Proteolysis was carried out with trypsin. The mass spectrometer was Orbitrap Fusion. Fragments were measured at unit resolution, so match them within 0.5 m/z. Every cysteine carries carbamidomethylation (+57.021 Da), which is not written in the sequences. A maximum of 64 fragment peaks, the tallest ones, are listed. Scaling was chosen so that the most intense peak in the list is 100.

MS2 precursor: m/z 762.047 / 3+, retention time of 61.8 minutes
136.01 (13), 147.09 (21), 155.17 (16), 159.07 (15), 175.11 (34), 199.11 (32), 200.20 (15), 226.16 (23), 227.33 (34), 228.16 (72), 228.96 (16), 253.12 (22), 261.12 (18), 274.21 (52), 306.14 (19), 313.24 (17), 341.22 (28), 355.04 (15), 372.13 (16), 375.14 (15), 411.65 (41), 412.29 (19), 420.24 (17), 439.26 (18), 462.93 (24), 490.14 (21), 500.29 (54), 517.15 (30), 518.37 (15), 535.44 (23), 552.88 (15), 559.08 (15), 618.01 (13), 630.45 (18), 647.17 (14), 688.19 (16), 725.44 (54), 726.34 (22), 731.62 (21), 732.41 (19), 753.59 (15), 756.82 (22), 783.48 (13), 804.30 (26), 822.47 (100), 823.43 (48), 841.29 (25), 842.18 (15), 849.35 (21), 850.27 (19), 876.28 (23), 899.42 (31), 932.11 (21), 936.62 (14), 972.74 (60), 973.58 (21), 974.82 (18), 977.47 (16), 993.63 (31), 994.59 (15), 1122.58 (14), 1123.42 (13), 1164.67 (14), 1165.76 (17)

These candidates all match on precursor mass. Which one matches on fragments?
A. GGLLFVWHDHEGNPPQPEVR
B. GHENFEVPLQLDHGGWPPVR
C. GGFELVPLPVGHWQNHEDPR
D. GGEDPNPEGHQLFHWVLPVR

A, i.e. GGLLFVWHDHEGNPPQPEVR. Series b and y, matched ions: 18 for A, 4 for B, 3 for C and 2 for D.

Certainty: 99%
Peaks accounted for: 159.07: imm(W), 175.11: y1, 228.16: b3, 274.21: y2, 313.24: a4, 341.22: b4, 500.29: y4, 630.45: y11++, 688.19: y12++, 725.44: y6, 726.34: y6 iso1, 822.47: y7, 823.43: y7 iso1, 849.35: y14++, 899.42: y15++, 936.62: y8, 972.74: y16++, 993.63: y9, 994.59: y9 iso1, 1122.58: y10